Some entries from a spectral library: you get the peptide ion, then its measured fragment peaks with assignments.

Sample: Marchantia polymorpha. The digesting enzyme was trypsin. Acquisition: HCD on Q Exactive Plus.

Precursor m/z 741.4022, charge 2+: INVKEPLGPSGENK
1155.584 (2462) "y(11)", 1065.559 (1185), 1027.504 (3912) "y(10)", 1009.500 (1110) "y(10)-H2O"
898.461 (10000) "y(9)", 708.827 (1180), 688.322 (1806) "y(7)", 684.855 (3464) "y(13)++"
631.298 (1770) "y(6)", 627.836 (1156) "y(12)++", 584.338 (3481) "b(5)", 578.303 (1058) "y(11)++"
473.833 (1125), 415.036 (1607), 359.028 (2805), 356.192 (1002)
348.801 (982), 348.333 (984), 327.201 (2638) "b(3)", 299.062 (6928)
266.606 (1141), 261.155 (1218) "y(2)", 250.944 (929), 247.933 (960)
240.134 (1209), 239.093 (1330), 228.168 (1273) "int(VK)", 228.134 (7408) "b(2)"
213.160 (895), 211.032 (1010), 175.119 (1543), 170.924 (1224)
170.594 (907), 167.055 (2383), 157.216 (1046), 147.112 (1885) "y(1)"
138.015 (922), 129.102 (6071) "y(1)-H2O", 120.081 (822), 110.072 (1296)
101.071 (946), 101.040 (873)
Assignment confidence: 99%

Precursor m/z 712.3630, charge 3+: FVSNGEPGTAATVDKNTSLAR
2078.518 (384), 1501.754 (677), 1486.987 (342), 1461.666 (346)
1246.655 (679) "y(12)", 1175.625 (883) "y(11)", 1104.587 (596) "y(10)", 1003.555 (430) "y(9)"
944.972 (3053) "y(19)++", 937.448 (389), 936.474 (666) "b(19)-H2O++", 905.470 (366)
904.483 (629) "y(8)", 901.450 (434) "y(18)++", 884.423 (454), 844.428 (638) "y(17)++"
789.449 (733) "y(7)", 751.401 (10000) "y(15)++", 742.392 (1149) "y(15)-H2O++", 694.318 (373)
680.371 (519), 475.096 (391), 474.096 (360), 403.193 (321)
398.201 (316) "int(PGTAA)", 388.145 (473) "int(SNGE)", 371.120 (613), 349.173 (306)
339.227 (310), 315.707 (293), 315.165 (284), 259.104 (499) "int(SNG)"
247.143 (1985) "b(2)", 219.149 (6349) "a(2)", 202.082 (934) "int(SN)", 175.118 (1057) "y(1)"
141.204 (297), 138.474 (235), 131.331 (286), 129.102 (680)
124.960 (302), 122.047 (299), 120.081 (5180) "Imm-F"
Assignment confidence: 99%

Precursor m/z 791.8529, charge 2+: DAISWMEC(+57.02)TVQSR
1305.701 (1313), 1304.697 (739), 1283.547 (7963) "y(10)", 1265.528 (690) "y(10)-H2O"
1221.609 (444), 1218.678 (400), 1217.667 (305), 1197.503 (986)
1196.514 (4537) "y(9)", 1176.539 (332), 1151.535 (803), 1119.607 (1301)
1118.610 (1285), 1117.604 (807), 1047.547 (651), 1035.555 (339)
1010.436 (10000) "y(8)", 993.408 (332) "y(8)-NH3", 992.429 (385) "y(8)-H2O", 971.531 (714)
879.395 (7230) "y(7)", 861.385 (326) "y(7)-H2O", 855.510 (314), 750.354 (3843) "y(6)"
748.446 (408), 643.378 (428), 642.281 (426) "y(10)++", 613.412 (474)
598.769 (350), 590.324 (1161) "y(5)", 576.275 (385), 563.326 (423)
555.254 (1339) "b(5)-H2O", 545.274 (352), 534.199 (399) "int(SWME)", 500.325 (1575)
499.322 (1391), 489.274 (961) "y(4)", 460.181 (520), 447.168 (346) "int(WME)"
446.247 (409), 442.168 (890), 441.214 (586), 415.209 (341)
404.140 (406), 390.209 (1976) "y(3)", 387.185 (1858) "b(4)", 373.182 (309) "y(3)-NH3"
369.174 (2046) "b(4)-H2O", 364.186 (631), 360.191 (719), 353.219 (391)
346.175 (1161), 341.219 (314), 332.235 (306), 328.128 (540)
318.124 (331) "int(WM)", 300.155 (2638) "b(3)", 290.132 (482) "int(WM-CO)", 288.203 (500)
277.154 (1077), 274.118 (2270) "int(SW)", 272.159 (830) "a(3)", 262.150 (1890) "y(2)"
261.156 (334), 261.125 (751), 261.090 (316) "int(ME)", 260.196 (388)
249.159 (2165), 249.123 (331), 246.122 (1110) "int(SW-CO)", 233.131 (958)
227.103 (331), 215.139 (320), 214.118 (380), 213.160 (498)
201.122 (1432) "int(IS)", 197.128 (512), 187.107 (329), 187.086 (312)
187.071 (2793) "b(2)", 183.112 (576) "int(IS-H2O)", 175.118 (1974) "y(1)", 173.128 (328) "int(IS-CO)"
169.096 (313), 159.112 (440), 159.091 (1588) "Imm-W", 159.076 (1082) "a(2)"
147.112 (1174), 142.617 (335), 141.101 (325), 136.075 (2476)
130.086 (693), 130.065 (384), 129.102 (950), 120.081 (1861)
112.271 (571), 104.053 (343) "Imm-M", 102.055 (410) "Imm-E", 101.071 (567) "Imm-Q"
Assignment confidence: 99%

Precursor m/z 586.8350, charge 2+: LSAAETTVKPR
1059.576 (2555) "y(10)", 972.539 (3841) "y(9)", 901.500 (5697) "b(9)", 830.468 (7982) "y(7)"
701.431 (9280) "y(6)", 682.888 (2544), 600.381 (3813) "y(5)", 578.301 (1810)
577.822 (1945) "precursor-H2O++", 543.312 (3040), 531.731 (1514), 530.293 (6713) "y(10)++"
499.331 (2426) "y(4)", 486.777 (3687) "y(9)++", 451.255 (4245) "b(9)++", 442.253 (2472) "b(9)-H2O++"
441.716 (1383), 400.266 (4381) "y(3)", 372.571 (1472), 348.247 (1364)
327.201 (1675), 313.671 (2348), 299.209 (1609), 272.167 (4067) "y(2)"
254.149 (4090) "b(3)-H2O", 244.166 (2422) "a(3)", 242.238 (1335), 235.001 (1377)
232.140 (1434), 218.151 (1651), 215.138 (3195), 211.142 (1358)
201.123 (4155) "b(2)", 183.112 (2551) "b(2)-H2O", 175.118 (5291) "y(1)", 173.129 (2886) "a(2)"
170.991 (1864), 170.884 (1406), 159.076 (1497) "int(SA)", 147.112 (4250)
143.778 (1383), 143.081 (1930) "int(AA)", 141.095 (1584), 136.076 (1900)
134.103 (1230), 130.086 (2004), 129.102 (10000), 128.071 (1370)
118.556 (1459), 115.087 (1389) "int(AA-CO)", 110.072 (3052), 101.016 (1675)
Assignment confidence: 99%

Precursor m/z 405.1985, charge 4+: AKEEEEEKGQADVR
787.441 (281), 773.425 (313) "y(7)", 740.317 (278), 723.338 (432)
713.485 (261), 713.357 (6226), 695.346 (433), 682.807 (328)
682.307 (305), 645.332 (2069) "y(6)", 632.298 (444), 628.302 (1014) "y(6)-NH3"
626.324 (3662), 608.310 (520), 588.306 (359) "y(5)", 579.288 (261)
571.774 (423) "y(10)-H2O++", 554.257 (419), 539.294 (2561), 524.249 (384)
516.250 (948), 510.579 (471), 510.234 (569), 507.254 (1171) "y(9)-H2O++"
504.907 (298), 504.574 (288), 503.259 (1461), 500.245 (312)
498.743 (259), 498.233 (381), 486.561 (261), 470.227 (291)
460.251 (1102) "y(4)", 458.224 (535) "b(4)", 451.738 (496) "y(8)++", 443.230 (698) "y(8)-H2O++ iso1"
442.732 (668) "y(8)-H2O++", 442.236 (443) "y(4)-H2O", 440.214 (414) "b(4)-H2O", 434.215 (435)
423.195 (262), 415.182 (398), 408.188 (327), 399.198 (285)
396.705 (898), 395.197 (264), 389.216 (1602) "y(3)", 388.135 (310) "int(EEE)"
387.700 (469), 387.221 (858) "y(7)++", 384.190 (340), 378.703 (435) "y(7)-NH3++"
369.176 (322), 352.112 (274), 341.193 (1148), 329.181 (477) "b(3)"
314.206 (323), 311.171 (469) "b(3)-H2O", 306.156 (1025), 304.661 (2273)
286.139 (303) "int(ADV)", 281.112 (481), 280.139 (278), 274.187 (10000) "y(2)"
272.123 (614), 268.129 (388), 259.091 (635), 258.144 (288)
257.160 (321) "y(2)-NH3", 254.113 (1477), 241.081 (1187), 240.133 (1255)
231.097 (362), 213.086 (271), 204.134 (1584), 200.139 (1116) "b(2)"
195.112 (654) "y(3)++", 195.076 (320), 187.107 (271), 186.123 (359)
186.087 (501), 185.092 (2306), 175.119 (2035) "y(1)", 167.081 (967)
157.097 (2412), 155.081 (269), 152.070 (601), 150.055 (316)
147.113 (1085), 139.086 (478), 136.076 (329), 130.086 (608)
130.050 (572), 129.102 (8799), 129.066 (458), 122.081 (318)
116.071 (356), 110.071 (686), 104.071 (435), 102.055 (3528) "Imm-E"
Assignment confidence: 99%